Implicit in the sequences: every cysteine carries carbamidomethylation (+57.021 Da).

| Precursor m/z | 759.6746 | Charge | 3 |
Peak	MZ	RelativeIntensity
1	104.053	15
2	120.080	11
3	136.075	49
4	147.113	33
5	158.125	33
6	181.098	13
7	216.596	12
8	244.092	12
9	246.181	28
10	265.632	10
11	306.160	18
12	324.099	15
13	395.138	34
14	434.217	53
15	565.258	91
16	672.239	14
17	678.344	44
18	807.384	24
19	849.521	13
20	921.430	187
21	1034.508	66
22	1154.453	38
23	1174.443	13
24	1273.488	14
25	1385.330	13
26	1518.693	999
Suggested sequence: YCAYNIGDQSAINELMQMR
Est. probability: 99%
PTMs: only the fixed ones
Formula: C95H149N27O32S3
Mass error: -0.2 ppm
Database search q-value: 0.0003
Protein's organism: Homo sapiens
Order not shown by the fragments: Y1-C2, Y4-N5, I6-A11, M18-R19
Peaks accounted for:
- imm M, 104.053
- imm Y, 136.075
- y2, 306.160
- b2, 324.099
- b3, 395.138
- y3, 434.217
- y4, 565.258
- b5, 672.239
- y5, 678.344
- y6, 807.384
- y7, 921.430
- y8, 1034.508
- b10-18, 1154.453

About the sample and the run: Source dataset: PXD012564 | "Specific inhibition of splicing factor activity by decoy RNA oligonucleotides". The origin of the sample is Homo sapiens. Sample details: strain: HEK293; material: nuclear extract; extract: biotinylated RNA oligonucleotide pull-down. Proteolysis: trypsin. Acquisition was done on Q Exactive. The peak lists were processed by MaxQuant, which moves fragments of known charge to their 1+ m/z.